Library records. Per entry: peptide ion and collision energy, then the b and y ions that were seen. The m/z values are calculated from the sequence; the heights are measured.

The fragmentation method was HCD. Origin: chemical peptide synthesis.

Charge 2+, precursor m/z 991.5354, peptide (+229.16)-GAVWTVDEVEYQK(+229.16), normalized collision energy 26
(287.192 11) = b1, (358.229 42) = b2, (376.276 56) = y1, (457.297 100) = b3, (504.334 35) = y2, (643.377 57) = b4, (667.398 54) = y3, (744.424 42) = b5
(796.440 40) = y4, (843.493 39) = b6, (895.509 28) = y5, (958.520 84) = b7, (1024.551 75) = y6, (1087.562 32) = b8, (1139.578 51) = y7, (1186.631 30) = b9
(1238.647 33) = y8, (1315.673 36) = b10, (1339.694 52) = y9, (1478.736 14) = b11, (1525.774 56) = y10, (1606.795 12) = b12, (1624.842 18) = y11

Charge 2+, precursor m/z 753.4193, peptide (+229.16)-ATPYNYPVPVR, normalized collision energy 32
(175.119 60) = y1, (301.207 64) = b1, (371.240 25) = y3, (402.255 71) = b2, (470.309 2) = y4, (552.795 3) = y9²⁺, (567.361 23) = y5, (603.319 3) = y10²⁺
(662.371 11) = b4, (730.425 16) = y6, (776.414 42) = b5, (844.468 14) = y7, (939.477 47) = b6, (1007.531 8) = y8, (1036.530 6) = b7, (1104.584 100) = y9
(1135.599 34) = b8, (1205.631 38) = y10, (1232.651 3) = b9, (1331.720 15) = b10

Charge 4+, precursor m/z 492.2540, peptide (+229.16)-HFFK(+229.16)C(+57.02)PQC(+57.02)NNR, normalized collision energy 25
(175.119 9) = y1, (184.118 3) = b1²⁺, (257.652 8) = b2²⁺, (282.121 5) = y4²⁺, (289.162 4) = y2, (331.187 10) = b3²⁺, (340.213 35) = b4³⁺, (367.229 26) = b1
(393.556 100) = b5³⁺, (394.677 48) = y6²⁺, (403.205 19) = y3, (425.907 4) = b6³⁺, (468.593 50) = b7³⁺, (474.692 8) = y7²⁺, (484.906 2) = y9³⁺, (509.816 60) = b4²⁺
(514.298 20) = b2, (521.937 6) = b8³⁺, (533.929 7) = y10³⁺, (563.235 93) = y4, (589.831 82) = b5²⁺, (597.966 3) = b10³⁺, (653.321 23) = y8²⁺, (661.366 3) = b3
(691.294 19) = y5, (702.387 12) = b7²⁺, (726.856 7) = y9²⁺, (788.347 70) = y6, (948.377 6) = y7

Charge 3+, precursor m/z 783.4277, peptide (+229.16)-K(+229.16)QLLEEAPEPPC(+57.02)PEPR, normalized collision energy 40
(175.119 25) = y1, (272.172 78) = y2, (294.218 9) = b1²⁺, (329.652 2) = y5²⁺, (358.247 40) = b2²⁺, (378.179 7) = y6²⁺, (414.789 47) = b3²⁺, (426.705 19) = y7²⁺
(471.331 37) = b4²⁺, (498.267 23) = y4, (535.852 76) = b5²⁺, (587.428 15) = b1, (600.374 71) = b6²⁺, (635.892 34) = b7²⁺, (658.298 8) = y5, (684.419 3) = b8²⁺
(715.487 12) = b2, (748.940 7) = b9²⁺, (755.350 23) = y6, (828.571 14) = b3, (852.403 100) = y7, (941.655 10) = b4, (981.446 4) = y8, (1070.697 15) = b5
(1078.499 33) = y9, (1149.536 8) = y10, (1199.740 19) = b6, (1270.777 9) = b7, (1278.578 5) = y11, (1407.621 7) = y12, (1520.705 3) = y13

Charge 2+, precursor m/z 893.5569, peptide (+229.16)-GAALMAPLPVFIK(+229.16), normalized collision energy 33
(287.192 6) = b1, (358.229 19) = b2, (376.276 50) = y1, (429.266 39) = b3, (489.360 21) = y2, (542.350 58) = b4, (636.428 32) = y3, (673.390 73) = b5
(735.497 2) = y4, (744.428 100) = b6, (832.549 58) = y5, (841.480 5) = b7, (945.633 5) = y6, (954.564 28) = b8, (1042.686 66) = y7, (1113.723 24) = y8
(1150.686 7) = b10, (1244.764 13) = y9, (1297.754 5) = b11, (1357.848 5) = y10, (1410.838 4) = b12, (1428.885 2) = y11

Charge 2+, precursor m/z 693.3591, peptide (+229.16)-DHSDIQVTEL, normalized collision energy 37
(132.102 4) = y1, (261.145 3) = y2, (345.197 7) = b1, (362.192 3) = y3, (399.203 41) = b5²⁺, (463.232 100) = b6²⁺, (482.256 11) = b2, (512.767 7) = b7²⁺
(563.291 2) = b8²⁺, (569.288 6) = b3, (684.315 66) = b4, (797.399 41) = b5, (925.458 26) = b6, (1024.526 5) = b7

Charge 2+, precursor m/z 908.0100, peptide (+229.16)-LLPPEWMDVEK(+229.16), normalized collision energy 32
(343.254 58) = b1, (376.276 22) = y1, (456.338 100) = b2, (505.318 10) = y2, (553.391 4) = b3, (604.387 19) = y3, (631.818 3) = y8²⁺, (680.344 61) = y9²⁺
(719.414 8) = y4, (736.886 3) = y10²⁺, (779.486 5) = b5, (850.454 6) = y5, (965.566 2) = b6, (1036.533 8) = y6, (1096.606 2) = b7, (1165.576 3) = y7
(1211.633 6) = b8, (1262.629 16) = y8, (1310.702 2) = b9, (1359.682 88) = y9, (1439.744 4) = b10, (1472.766 12) = y10

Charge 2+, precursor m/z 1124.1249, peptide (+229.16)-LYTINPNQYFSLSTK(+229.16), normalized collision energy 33
(343.254 55) = b1, (376.276 32) = y1, (477.323 24) = y2, (506.318 48) = b2, (564.355 49) = y3, (607.365 73) = b3, (677.440 18) = y4, (707.382 5) = y10²⁺
(720.449 59) = b4, (764.472 32) = y5, (834.492 100) = b5, (911.540 25) = y6, (931.545 4) = b6, (1045.588 8) = b7, (1074.603 19) = y7, (1173.646 9) = b8
(1202.662 8) = y8, (1316.705 5) = y9, (1336.710 6) = b9, (1413.758 43) = y10, (1483.778 4) = b10, (1527.800 20) = y11, (1570.810 2) = b11, (1640.885 4) = y12
(1683.894 2) = b12, (1741.932 3) = y13, (1770.926 1) = b13, (1904.996 2) = y14

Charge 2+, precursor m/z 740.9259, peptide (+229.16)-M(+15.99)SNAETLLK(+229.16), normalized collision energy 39
(376.276 100) = y1, (377.206 13) = b1, (464.238 3) = b2, (489.360 51) = y2, (578.281 5) = b3, (602.444 29) = y3, (649.318 3) = b4, (703.492 32) = y4
(778.360 6) = b5, (832.534 14) = y5, (879.408 5) = b6, (903.571 11) = y6, (992.492 4) = b7, (1017.614 17) = y7, (1104.646 16) = y8